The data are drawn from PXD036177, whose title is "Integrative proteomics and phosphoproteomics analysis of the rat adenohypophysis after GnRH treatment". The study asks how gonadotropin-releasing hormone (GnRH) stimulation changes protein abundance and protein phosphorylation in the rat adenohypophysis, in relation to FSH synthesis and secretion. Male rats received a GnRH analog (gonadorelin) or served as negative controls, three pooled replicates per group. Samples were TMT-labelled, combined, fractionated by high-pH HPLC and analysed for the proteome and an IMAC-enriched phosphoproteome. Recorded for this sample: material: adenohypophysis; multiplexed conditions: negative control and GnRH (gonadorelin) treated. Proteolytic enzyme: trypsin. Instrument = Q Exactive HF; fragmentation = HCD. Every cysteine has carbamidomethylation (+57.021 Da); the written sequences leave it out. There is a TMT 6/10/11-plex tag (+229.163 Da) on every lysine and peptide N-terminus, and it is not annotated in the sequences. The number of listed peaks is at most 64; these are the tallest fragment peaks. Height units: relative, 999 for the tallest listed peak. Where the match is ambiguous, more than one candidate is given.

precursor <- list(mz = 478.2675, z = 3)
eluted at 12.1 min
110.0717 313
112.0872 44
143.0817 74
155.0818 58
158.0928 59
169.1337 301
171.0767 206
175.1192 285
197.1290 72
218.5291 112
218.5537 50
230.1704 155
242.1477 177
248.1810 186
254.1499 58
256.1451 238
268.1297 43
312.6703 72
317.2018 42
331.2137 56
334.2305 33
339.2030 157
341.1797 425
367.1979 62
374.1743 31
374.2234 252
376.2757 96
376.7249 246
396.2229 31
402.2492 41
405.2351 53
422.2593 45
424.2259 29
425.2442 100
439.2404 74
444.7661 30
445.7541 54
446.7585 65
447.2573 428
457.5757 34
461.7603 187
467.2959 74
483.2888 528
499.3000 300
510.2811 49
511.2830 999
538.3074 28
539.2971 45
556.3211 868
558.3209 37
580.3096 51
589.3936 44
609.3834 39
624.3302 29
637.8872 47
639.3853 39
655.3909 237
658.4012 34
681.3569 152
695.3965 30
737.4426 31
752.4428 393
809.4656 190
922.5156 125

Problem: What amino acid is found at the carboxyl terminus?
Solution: The residue is arginine (R).

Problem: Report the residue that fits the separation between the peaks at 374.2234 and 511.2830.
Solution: The match is histidine (H): gap 137.0596, residue mass 137.0589.

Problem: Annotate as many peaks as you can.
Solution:
175.1192  y1 +R
331.2137  y3 +GV
402.2492  y4 +A
499.3000  y5 +P
556.3211  y6 +G
655.3909  y7 +V
752.4428  y8 +P
376.7249  y8^2+
809.4656  y9 +G
405.2351  y9^2+
922.5156  y10 +P[Oxidation]
461.7603  y10^2+
317.2018  b1 +S
374.2234  b2 +G
511.2830  b3 +H
256.1451  b3^2+
624.3302  b4 +P[Oxidation]
312.6703  b4^2+
681.3569  b5 +G
341.1797  b5^2+
439.2404  b7^2+ +PV
580.3096  b11^2+
158.0928  y1-NH3
539.2971  y6-NH3
483.2888  a3
143.0817  internal P[Oxidation]G-CO
155.0818  internal GP
169.1337  internal PV-CO
171.0767  internal P[Oxidation]G
197.1290  internal PV
254.1499  internal GPV
268.1297  internal P[Oxidation]GP
367.1979  internal P[Oxidation]GPV
110.0717  imm H
112.0872  imm R-NH3
230.1704  tag ion

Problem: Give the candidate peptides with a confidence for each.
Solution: SGHP[Oxidation]GPVGPAGVR
Chance of being right: 90%
Runners-up: none